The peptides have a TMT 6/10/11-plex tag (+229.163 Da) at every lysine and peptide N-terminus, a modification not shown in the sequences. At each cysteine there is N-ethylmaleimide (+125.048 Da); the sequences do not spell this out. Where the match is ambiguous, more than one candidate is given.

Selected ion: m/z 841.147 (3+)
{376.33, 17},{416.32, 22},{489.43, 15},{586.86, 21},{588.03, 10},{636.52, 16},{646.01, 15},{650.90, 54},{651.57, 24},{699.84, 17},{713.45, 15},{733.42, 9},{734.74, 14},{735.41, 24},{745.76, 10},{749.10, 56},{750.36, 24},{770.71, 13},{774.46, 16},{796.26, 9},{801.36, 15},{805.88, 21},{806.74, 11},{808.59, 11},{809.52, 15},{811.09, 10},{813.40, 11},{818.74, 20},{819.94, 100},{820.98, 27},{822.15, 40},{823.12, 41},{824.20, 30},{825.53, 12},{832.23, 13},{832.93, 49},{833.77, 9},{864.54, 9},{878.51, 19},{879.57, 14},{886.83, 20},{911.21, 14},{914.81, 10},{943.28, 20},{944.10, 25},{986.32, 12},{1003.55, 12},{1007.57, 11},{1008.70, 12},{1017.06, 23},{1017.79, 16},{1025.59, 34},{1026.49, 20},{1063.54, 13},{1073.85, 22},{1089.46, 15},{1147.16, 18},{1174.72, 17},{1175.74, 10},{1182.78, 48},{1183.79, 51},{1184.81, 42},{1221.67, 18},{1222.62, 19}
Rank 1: DCEIKQPVFGANFIK 99%
Mods: only the fixed ones | Monoisotopic mass: 2520.4019 Da | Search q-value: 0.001 | Protein match: WW domain-binding protein 2 (Wbp2, P97765) | Organism: Mus musculus | Neutral mass: 2520.419 Da | Order not fixed by the main ion series: C2-K5, P7-V8, G10-A11
Fragment annotation: 376.33: y(1); 489.43: y(2); 586.86: b(5) 2+; 636.52: y(3); 650.90: b(6) 2+; 733.42: y(4)-NH3; 749.10: b(8) 2+; 750.36: y(4); 822.15: b(9) 2+; 878.51: y(6); 879.57: y(6) M+1; 886.83: b(11) 2+; 1017.06: b(13) 2+; 1025.59: y(7); 1026.49: y(7) M+1; 1073.85: b(14) 2+; 1089.46: y(14) 2+; 1221.67: y(9)

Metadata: Source species: Mus musculus. Proteins were subjected to digestion with trypsin. Mass spectrometer LTQ Orbitrap Velos, fragmentation CID. Fragment masses are of low resolution, good to about 0.5 m/z.